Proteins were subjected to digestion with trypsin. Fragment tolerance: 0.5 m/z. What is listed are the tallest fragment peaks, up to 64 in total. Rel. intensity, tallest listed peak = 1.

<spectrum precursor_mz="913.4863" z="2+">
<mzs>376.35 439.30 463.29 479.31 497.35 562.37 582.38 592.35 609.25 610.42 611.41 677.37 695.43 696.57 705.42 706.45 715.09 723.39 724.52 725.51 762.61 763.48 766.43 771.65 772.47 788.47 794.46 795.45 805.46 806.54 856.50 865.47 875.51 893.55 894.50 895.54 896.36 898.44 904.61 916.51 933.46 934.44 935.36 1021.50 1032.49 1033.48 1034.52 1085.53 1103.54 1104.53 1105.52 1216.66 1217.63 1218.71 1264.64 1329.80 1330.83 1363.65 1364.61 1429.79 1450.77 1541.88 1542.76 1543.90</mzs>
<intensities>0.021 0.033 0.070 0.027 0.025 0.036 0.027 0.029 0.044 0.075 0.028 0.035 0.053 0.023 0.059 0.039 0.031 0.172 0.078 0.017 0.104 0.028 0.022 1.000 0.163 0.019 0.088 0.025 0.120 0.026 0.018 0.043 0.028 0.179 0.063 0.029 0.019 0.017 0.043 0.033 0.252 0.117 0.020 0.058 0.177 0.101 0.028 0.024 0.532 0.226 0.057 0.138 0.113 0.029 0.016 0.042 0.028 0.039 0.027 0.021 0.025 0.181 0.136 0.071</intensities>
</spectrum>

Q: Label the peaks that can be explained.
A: 376.35 [y(4)], 463.29 [y(5) +S], 562.37 [y(6) +V], 677.37 [y(7) +D], 805.46 [y(8) +Q], 933.46 [y(9) +Q], 1032.49 [y(10) +V], 1103.54 [y(11) +A], 1216.66 [y(12) +I], 1329.80 [y(13) +L], 1541.88 [y(15) +PD], 771.65 [y(15)++], 497.35 [b(6)], 610.42 [b(7) +L], 723.39 [b(8) +I], 794.46 [b(9) +A], 893.55 [b(10) +V], 1021.50 [b(11) +Q], 1264.64 [b(13) +QD], 1363.65 [b(14) +V], 1450.77 [b(15) +S], 788.47 [y(8)-NH3], 916.51 [y(9)-NH3], 1085.53 [y(11)-H2O], 762.61 [y(15)-H2O++], 479.31 [b(6)-H2O], 592.35 [b(7)-H2O], 705.42 [b(8)-H2O], 875.51 [b(10)-H2O], 582.38 [a(7)], 695.43 [a(8)], 766.43 [a(9)], 904.61 [p-H2O++], 611.41 [b(7) 13C], 724.52 [b(8) 13C], 795.45 [b(9) 13C], 806.54 [y(8) 13C], 894.50 [b(10) 13C], 934.44 [y(9) 13C], 1033.48 [y(10) 13C], 1104.53 [y(11) 13C], 1217.63 [y(12) 13C], 1330.83 [y(13) 13C], 1364.61 [b(14) 13C], 1542.76 [y(15) 13C]

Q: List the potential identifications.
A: GGGIPDLIAVQQDVSGTAK - firm, 99%